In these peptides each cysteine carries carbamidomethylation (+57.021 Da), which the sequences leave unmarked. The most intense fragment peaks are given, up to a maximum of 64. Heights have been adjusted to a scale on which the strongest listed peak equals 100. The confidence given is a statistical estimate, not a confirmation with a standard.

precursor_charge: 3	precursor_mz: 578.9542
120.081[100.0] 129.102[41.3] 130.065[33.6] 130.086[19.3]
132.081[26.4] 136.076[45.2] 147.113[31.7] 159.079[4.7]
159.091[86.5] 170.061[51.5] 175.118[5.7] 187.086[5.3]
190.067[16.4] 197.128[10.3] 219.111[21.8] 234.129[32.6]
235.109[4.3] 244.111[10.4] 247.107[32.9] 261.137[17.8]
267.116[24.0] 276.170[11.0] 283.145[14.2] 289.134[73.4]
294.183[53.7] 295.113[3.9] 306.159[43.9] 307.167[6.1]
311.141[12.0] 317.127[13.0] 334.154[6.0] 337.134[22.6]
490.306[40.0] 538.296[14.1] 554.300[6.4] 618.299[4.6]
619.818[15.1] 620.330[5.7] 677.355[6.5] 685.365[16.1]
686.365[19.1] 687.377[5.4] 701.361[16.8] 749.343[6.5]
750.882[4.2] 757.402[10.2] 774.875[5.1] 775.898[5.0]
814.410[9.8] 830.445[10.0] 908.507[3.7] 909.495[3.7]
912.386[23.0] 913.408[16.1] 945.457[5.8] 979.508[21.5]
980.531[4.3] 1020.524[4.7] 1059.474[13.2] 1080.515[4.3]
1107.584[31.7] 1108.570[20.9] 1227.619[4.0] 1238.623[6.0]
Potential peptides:
1) WFYMGAAFRDPVFK (confidence 0.99)
Formula: C86H115N19O18S; Theoretical neutral mass: 1733.8388 Da; Precursor mass error: +1.1 ppm; Matched intensity: 50%; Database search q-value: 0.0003; Source protein: Alpha-1-acid glycoprotein (Orm1, P02764); Position in protein: 44-57; Species: Rattus norvegicus; Observed mass: 1733.841 Da; Order not shown by the fragments: G5-A7, F8-D10
Peak annotations:
120.081[100.0][immonium F] 129.102[41.3][y(1)-H2O] 130.065[33.6][?] 130.086[19.3][y(1)-NH3]
132.081[26.4][?] 136.076[45.2][immonium Y] 147.113[31.7][y(1)] 159.079[4.7][?]
159.091[86.5][immonium W] 170.061[51.5][?] 175.118[5.7][?] 187.086[5.3][?]
190.067[16.4][?] 197.128[10.3][y(3) 2+] 219.111[21.8][int. AF] 234.129[32.6][?]
235.109[4.3][?] 244.111[10.4][?] 247.107[32.9][?] 261.137[17.8][?]
267.116[24.0][?] 276.170[11.0][y(2)-H2O] 283.145[14.2][int. FY-CO] 289.134[73.4][?]
294.183[53.7][y(2)] 295.113[3.9][?] 306.159[43.9][a(2)] 307.167[6.1][?]
311.141[12.0][int. FY] 317.127[13.0][?] 334.154[6.0][b(2)] 337.134[22.6][?]
490.306[40.0][y(4)] 538.296[14.1][?] 554.300[6.4][y(10) 2+] 618.299[4.6][?]
619.818[15.1][y(11) 2+] 620.330[5.7][?] 677.355[6.5][?] 685.365[16.1][?]
686.365[19.1][?] 687.377[5.4][?] 701.361[16.8][y(12) 2+] 749.343[6.5][?]
750.882[4.2][?] 757.402[10.2][?] 774.875[5.1][y(13) 2+] 775.898[5.0][?]
814.410[9.8][?] 830.445[10.0][?] 908.507[3.7][y(7)] 909.495[3.7][?]
912.386[23.0][?] 913.408[16.1][?] 945.457[5.8][?] 979.508[21.5][?]
980.531[4.3][?] 1020.524[4.7][?] 1059.474[13.2][?] 1080.515[4.3][?]
1107.584[31.7][y(10)] 1108.570[20.9][?] 1227.619[4.0][?] 1238.623[6.0][y(11)]

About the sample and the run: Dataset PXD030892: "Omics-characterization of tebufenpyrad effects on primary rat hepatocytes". The sample was prepared from Rattus norvegicus. The study examines how the pesticide and mitochondrial complex I inhibitor tebufenpyrad affects liver cells using proteomics. Primary rat hepatocytes were exposed for 24 hours to tebufenpyrad or a DMSO solvent control in triplicate, and both cell lysates and culture media (secretome) were analysed. Sample conditions: treatment: vehicle (DMSO); dose: 0 µM (1% DMSO); time: 24 h. Digestion protease: trypsin. Instrument used: Q Exactive.